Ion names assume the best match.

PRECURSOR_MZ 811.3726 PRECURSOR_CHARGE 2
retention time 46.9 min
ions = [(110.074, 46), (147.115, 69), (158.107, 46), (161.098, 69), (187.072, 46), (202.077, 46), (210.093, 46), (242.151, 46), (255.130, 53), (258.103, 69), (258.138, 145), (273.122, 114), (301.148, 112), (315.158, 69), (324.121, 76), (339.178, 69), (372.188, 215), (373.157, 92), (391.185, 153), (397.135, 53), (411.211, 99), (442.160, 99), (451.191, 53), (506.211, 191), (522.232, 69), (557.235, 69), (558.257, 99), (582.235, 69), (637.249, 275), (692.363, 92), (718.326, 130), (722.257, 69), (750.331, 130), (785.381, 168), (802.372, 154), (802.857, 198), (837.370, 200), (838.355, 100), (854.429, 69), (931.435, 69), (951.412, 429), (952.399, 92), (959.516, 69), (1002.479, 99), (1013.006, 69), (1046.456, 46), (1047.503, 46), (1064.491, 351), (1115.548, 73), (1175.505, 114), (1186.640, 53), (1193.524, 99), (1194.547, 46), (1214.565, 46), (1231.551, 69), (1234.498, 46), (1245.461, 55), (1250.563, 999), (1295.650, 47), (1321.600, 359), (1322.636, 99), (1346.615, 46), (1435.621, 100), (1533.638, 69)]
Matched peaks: 147.115: y1 | 187.072: internal GE | 273.122: internal SNA | 301.148: b3 | 372.188: b4 | 391.185: y3 | 506.211: y4 | 558.257: b6 | 637.249: y5 | 718.326: y13^2 | 750.331: y6 | 785.381: b8 | 802.372: precursor-18^2 | 802.857: precursor-17^2 | 837.370: y7 | 951.412: y8 | 1064.491: y9 | 1175.505: y10-18 | 1193.524: y10 | 1231.551: b12 | 1250.563: y11 | 1321.600: y12 | 1346.615: b13 | 1435.621: y13
Proposed peptide: VSNAGELNSLMDDEK, very high
Modifications: none; Molecular formula: C65H108N18O28S; Calculated mass: 1620.7301 Da; Matched intensity: 64%; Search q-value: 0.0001; Measured neutral mass: 1620.731 Da; Order not fixed by the main ion series: V1-S2

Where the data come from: Experimental condition: organism: Hordeum vulgare; strain: Golden Promise; material: embryo; extract: phosphopeptide enrichment (HAMMOC, titania). Enzyme: trypsin. Run on TripleTOF 5600.